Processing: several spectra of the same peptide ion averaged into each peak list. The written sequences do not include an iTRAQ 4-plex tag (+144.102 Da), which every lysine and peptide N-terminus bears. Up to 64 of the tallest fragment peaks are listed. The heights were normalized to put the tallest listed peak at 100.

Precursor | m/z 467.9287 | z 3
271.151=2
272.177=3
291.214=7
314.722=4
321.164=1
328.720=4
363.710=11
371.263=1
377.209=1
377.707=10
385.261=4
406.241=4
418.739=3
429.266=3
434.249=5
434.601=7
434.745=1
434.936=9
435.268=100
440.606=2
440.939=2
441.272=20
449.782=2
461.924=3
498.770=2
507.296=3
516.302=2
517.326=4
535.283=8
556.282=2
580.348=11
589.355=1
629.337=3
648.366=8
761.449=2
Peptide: GS[+79.9663]KILEDK (almost certain)
Formula: C50[13C]9H105N13[15N]3O20P
Calculated monoisotopic mass: 1400.7642 Da
Explained intensity: 68%
Explained peaks:
271.151	b2-H3PO4
272.177	b3-H3PO4++
291.214	y1
321.164	b3++
328.720	b4-H3PO4++
377.707	b4++
385.261	b5-H3PO4++
406.241	y2
434.249	b5++
434.745	b5++ isotope
435.268	prec-H3PO4+++
449.782	b6-H3PO4++
461.924	prec-H2O+++
498.770	b6++
507.296	b7-H3PO4++
517.326	y6++
535.283	y3
556.282	b7++
648.366	y4
761.449	y5

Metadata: organism=Plasmodium falciparum. Peptides were fragmented with HCD.